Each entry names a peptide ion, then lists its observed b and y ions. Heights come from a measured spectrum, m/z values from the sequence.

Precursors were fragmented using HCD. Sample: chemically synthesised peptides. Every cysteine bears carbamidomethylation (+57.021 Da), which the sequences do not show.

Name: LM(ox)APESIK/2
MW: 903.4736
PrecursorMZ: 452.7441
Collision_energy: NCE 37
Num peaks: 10
147.113 54 y1+
260.197 14 y2+
261.127 52 b2+
287.166 8 y5++
332.164 13 b3+
347.229 54 y3+
476.271 13 y4+
573.324 100 y5+
644.361 88 y6+
791.397 22 y7+

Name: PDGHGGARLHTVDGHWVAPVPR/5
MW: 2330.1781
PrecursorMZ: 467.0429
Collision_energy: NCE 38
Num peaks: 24
175.119 27 y1+
186.124 3 y3++
204.087 5 b4++
213.087 13 b2+
234.650 11 y4++
270.108 4 b3+
272.172 56 y2+
333.502 4 b10+++
367.185 6 b11+++
371.240 11 y3+
374.678 2 b8++
407.167 6 b4+
431.220 3 b9++
468.293 100 y4+
499.749 18 b10++
503.243 5 b15+++
539.330 88 y5+
550.273 14 b11++
638.398 40 y6+
657.321 16 b13++
685.832 38 b14++
687.345 3 b20+++
754.361 6 b15++
824.478 10 y7+

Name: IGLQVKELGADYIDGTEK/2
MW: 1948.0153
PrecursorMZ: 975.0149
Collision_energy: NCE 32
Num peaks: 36
147.113 34 y1+
171.113 25 b2+
276.155 21 y2+
284.197 33 b3+
377.203 14 y3+
412.255 78 b4+
434.225 100 y4+
511.324 35 b5+
549.251 74 y5+
562.819 12 b11++
639.419 11 b6+
662.336 22 y6+
719.857 14 y13++
768.461 38 b7+
825.399 59 y7+
833.420 7 y15++
837.441 4 b16++
881.545 31 b8+
889.962 4 y16++
918.473 20 y17++
938.567 5 b9+
940.426 26 y8+
1009.604 5 b10+
1011.463 18 y9+
1068.484 88 y10+
1124.631 15 b11+
1181.568 62 y11+
1287.694 9 b12+
1310.611 67 y12+
1400.778 8 b13+
1438.706 70 y13+
1515.805 10 b14+
1537.774 27 y14+
1572.827 4 b15+
1665.833 4 y15+
1802.917 4 b17+

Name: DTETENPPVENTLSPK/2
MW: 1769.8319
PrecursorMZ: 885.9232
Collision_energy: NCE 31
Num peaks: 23
147.113 2 y1+
217.082 8 b2+
244.166 13 y2+
331.198 9 y3+
346.124 8 b3+
444.282 1 y4+
447.172 7 b4+
492.772 3 y9++
541.298 30 y10++
545.329 3 y5+
576.215 4 b5+
598.320 1 y11++
659.372 5 y6+
690.258 2 b6+
787.310 1 b7+
788.415 7 y7+
887.483 3 y8+
984.536 24 y9+
1081.589 100 y10+
1195.632 18 y11+
1324.674 5 y12+
1425.722 2 y13+
1554.765 1 y14+

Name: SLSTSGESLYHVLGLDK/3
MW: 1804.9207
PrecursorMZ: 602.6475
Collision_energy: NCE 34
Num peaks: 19
147.113 55 y1+
201.123 100 b2+
262.140 35 y2+
375.224 7 y3+
391.232 6 y7++
432.245 42 y4+
545.329 52 y5+
572.822 22 y10++
644.398 35 y6+
665.854 39 y12++
709.370 73 y13++
759.894 12 y14++
781.457 54 y7+
803.410 35 y15++
944.520 62 y8+
1057.604 8 y9+
1144.636 33 y10+
1330.700 10 y12+
1417.732 11 y13+